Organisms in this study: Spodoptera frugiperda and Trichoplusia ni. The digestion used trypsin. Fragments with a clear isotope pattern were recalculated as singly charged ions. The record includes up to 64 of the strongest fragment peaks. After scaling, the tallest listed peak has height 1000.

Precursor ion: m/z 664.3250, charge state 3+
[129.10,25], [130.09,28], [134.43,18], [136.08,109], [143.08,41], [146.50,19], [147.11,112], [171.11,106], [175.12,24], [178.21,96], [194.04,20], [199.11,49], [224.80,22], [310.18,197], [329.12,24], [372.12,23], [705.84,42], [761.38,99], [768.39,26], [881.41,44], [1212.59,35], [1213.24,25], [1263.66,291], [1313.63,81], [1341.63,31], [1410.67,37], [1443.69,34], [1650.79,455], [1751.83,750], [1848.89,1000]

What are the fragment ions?
147.11 y_1 +K | 310.18 y_2 +Y | 1263.66 y_10 | 761.38 y_12²⁺ +EE | 1650.79 y_13 +E | 1751.83 y_14 +T | 1848.89 y_15 +P | 143.08 b_2 +AA | 129.10 y_1-H2O | 130.09 y_1-NH3 | 171.11 internal-PT-CO | 199.11 internal-PT | 136.08 Y immonium

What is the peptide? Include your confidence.
AAPTEEEPRELTLDEYK
Conf.: 99%

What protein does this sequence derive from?
Plasminogen activator inhibitor 1 RNA-binding protein (LOC118266810, A0A2H1WD76, Spodoptera frugiperda), residues 245 to 261; it is shared, with other genes numbering 1.